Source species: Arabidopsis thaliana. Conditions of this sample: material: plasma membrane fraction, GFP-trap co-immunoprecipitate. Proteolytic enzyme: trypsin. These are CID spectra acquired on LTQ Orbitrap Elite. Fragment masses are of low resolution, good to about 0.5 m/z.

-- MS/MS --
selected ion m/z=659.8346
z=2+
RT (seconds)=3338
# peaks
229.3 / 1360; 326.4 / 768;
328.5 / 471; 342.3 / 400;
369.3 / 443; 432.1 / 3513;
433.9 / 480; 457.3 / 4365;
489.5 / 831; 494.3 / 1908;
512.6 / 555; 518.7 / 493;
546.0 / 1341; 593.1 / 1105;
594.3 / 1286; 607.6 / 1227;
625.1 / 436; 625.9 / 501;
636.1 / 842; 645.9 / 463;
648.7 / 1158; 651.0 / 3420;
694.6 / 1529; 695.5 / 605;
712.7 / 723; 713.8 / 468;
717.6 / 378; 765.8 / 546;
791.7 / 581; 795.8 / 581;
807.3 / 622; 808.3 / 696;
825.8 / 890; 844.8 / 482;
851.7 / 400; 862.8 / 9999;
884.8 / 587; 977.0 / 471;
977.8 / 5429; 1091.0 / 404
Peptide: LDIDPASITW[Dioxidation]R, 85%
Molecular formula: C58H91N15O20
Mass error: -1.4 ppm
Intensity explained: 74%
Bonds covered: 7 of 10
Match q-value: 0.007
Precursor neutral mass: 1317.655 Da
Residues whose order the peaks leave open: L1-D2, T9-R11
Identified fragments: y3 (494.3), y4 (607.6), y5 (694.6), y6 (765.8), y7 (862.8), y7++ (432.1), y8 (977.8), y8++ (489.5), y9 (1091.0), y9++ (546.0), b2 (229.3), b3 (342.3), b4 (457.3), b7 (712.7), b8 (825.8), y7-H2O (844.8), p-H2O++ (651.0), y5 13C (695.5)